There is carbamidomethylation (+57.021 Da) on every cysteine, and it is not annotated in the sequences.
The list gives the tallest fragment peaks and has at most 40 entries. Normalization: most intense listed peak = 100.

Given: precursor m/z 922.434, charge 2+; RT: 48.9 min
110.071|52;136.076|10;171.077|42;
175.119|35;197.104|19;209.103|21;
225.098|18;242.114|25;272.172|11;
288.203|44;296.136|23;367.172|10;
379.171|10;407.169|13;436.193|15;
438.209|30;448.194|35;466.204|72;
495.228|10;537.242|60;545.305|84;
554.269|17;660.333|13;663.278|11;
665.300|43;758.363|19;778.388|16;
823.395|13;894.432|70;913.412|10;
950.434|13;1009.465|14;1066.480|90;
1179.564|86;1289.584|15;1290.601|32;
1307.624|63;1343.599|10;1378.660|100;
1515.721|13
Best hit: [Acetyl]-QASHAQLGDAYDQEIR
Confidence: firm
Modifications: acetylation on the N-terminus
Molecular formula: C77H118N24O29
Source protein: Neurofilament medium polypeptide (NEFM, P07197)
Protein positions: 140-155
Observed mass: 1842.853 Da
Peaks accounted for: imm. H 110.071, imm. Y 136.076, b1 171.077, y1 175.119, int SH-CO 197.104, int HA 209.103, int SH 225.098, b2 242.114, y2 288.203, int ASH 296.136, int ASHA 367.172, a4 438.209, b4-H2O 448.194, b4 466.204, b5 537.242, y4 545.305, y5 660.333, b6 665.300, y13^2+ 758.363, b7 778.388, y6 823.395, y7 894.432, b9 950.434, y8 1009.465, y9 1066.480, y10 1179.564, y11-NH3 1290.601, y11 1307.624, y12 1378.660, y13 1515.721

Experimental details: The analysed material came from Homo sapiens. The sample: clinical group: histologically normal; time: adult; material: spinal cord; extract: SDS-PAGE gel protein fractionation; method: gel fractionation, LTQ Orbitrap Elite; fraction: 06. Enzyme used for proteolysis: trypsin. Fragmentation used: HCD.